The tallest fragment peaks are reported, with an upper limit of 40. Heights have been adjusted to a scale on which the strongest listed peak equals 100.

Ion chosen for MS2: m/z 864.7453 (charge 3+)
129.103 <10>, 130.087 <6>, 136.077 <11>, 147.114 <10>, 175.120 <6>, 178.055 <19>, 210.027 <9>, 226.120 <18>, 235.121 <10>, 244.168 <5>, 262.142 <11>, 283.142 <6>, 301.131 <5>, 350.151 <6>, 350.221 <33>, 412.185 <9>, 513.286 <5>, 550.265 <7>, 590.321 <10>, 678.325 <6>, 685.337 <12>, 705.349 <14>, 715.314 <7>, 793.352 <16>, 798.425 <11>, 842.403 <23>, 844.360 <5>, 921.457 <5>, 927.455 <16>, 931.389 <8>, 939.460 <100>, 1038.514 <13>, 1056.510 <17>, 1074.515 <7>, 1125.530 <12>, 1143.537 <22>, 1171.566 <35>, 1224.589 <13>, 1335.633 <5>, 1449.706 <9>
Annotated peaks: 147.114 [y1 +K], 262.142 [y2 +D], 590.321 [y5 +SLQ], 705.349 [y6 +D], 842.403 [y7 +H], 939.460 [y8 +P], 1038.514 [y9 +V], 1224.589 [y11 +GE], 1449.706 [y13 +PQ], 350.221 [b3 +VLH], 513.286 [b4 +Y], 685.337 [b6 +GD], 798.425 [b7 +L], 927.455 [b8 +E], 1056.510 [b9 +E], 1143.537 [b10 +S], 129.103 [y1-H2O], 130.087 [y1-NH3], 921.457 [y8-H2O], 1335.633 [y12-NH3], 1125.530 [b10-H2O], 226.120 [int PQ], 235.121 [int PH], 283.142 [int PQG], 301.131 [int HY], 350.151 [int PHD], 412.185 [int PQGE], 550.265 [int PHDSL], 678.325 [int PHDSLQ], 136.077 [immonium Y]
Proposed peptide: VLHYGDLEESPQGEVPHDSLQDK
Conf.: very strong
Modified residues: none | Formula: C112H170N30O41 | Explained intensity: 79% | Bond coverage: 15 of 22 | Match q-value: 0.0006 | Protein match: Engulfment and cell motility protein 1 (ELMO1, Q92556) | Precursor neutral mass: 2591.214 Da

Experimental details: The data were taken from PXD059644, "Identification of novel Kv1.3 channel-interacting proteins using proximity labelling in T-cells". The material is from Homo sapiens. The sample: strain: Jurkat clone E6-1; material: cells; medium: RPMI-1640 with 10% FBS. Proteolysis was carried out with trypsin. Acquired on Q Exactive. These are deconvoluted peaks, so an ion of higher charge, the precursor included, can appear at its 1+ m/z.